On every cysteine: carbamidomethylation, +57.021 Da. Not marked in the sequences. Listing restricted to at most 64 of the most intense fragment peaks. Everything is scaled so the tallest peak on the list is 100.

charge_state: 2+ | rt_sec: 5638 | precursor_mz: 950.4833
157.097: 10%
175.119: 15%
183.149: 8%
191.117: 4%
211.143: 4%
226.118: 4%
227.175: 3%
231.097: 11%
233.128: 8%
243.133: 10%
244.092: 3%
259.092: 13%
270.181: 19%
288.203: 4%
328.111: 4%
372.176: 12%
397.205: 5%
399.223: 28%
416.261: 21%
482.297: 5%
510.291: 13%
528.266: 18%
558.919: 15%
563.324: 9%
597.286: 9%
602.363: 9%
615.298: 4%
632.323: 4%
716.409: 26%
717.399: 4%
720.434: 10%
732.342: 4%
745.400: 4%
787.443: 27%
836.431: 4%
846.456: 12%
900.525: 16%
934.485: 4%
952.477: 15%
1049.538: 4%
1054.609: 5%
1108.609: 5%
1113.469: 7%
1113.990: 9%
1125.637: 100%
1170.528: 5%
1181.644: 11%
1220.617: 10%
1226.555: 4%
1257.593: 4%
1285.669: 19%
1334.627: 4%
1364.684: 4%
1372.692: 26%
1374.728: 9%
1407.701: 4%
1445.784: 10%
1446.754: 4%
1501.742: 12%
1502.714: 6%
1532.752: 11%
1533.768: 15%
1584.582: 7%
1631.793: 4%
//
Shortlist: {"(carb)-LIEESCPQLANSVQIR": "99%"}
Modifications: carbamylation on the N-terminus | Error: +0.0 ppm | Intensity explained: 61% | Species: Homo sapiens | Observed mass: 1898.952 Da
Identified fragments:
y10	1125.637
b3	399.223
y7	787.443
y12	1372.692
y6	716.409
y3	416.261
b2	270.181
y11	1285.669
b4	528.266
y8	900.525
y1	175.119
internal EE	259.092
internal IEE	372.176
y13	1501.742
internal EE-CO	231.097
b1	157.097
internal IE	243.133
b5-H2O	597.286
y10^2	563.324
y5	602.363
y10-NH3	1108.609
y2	288.203
b5	615.298
internal PQ	226.118

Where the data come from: The sample originates from Homo sapiens. The sample: strain: NB4; material: cells; medium: RPMI-1640; method: label-free nanoLC-MS/MS, Q Exactive, Top10 HCD. Proteins were subjected to digestion with trypsin. Fragmentation = HCD.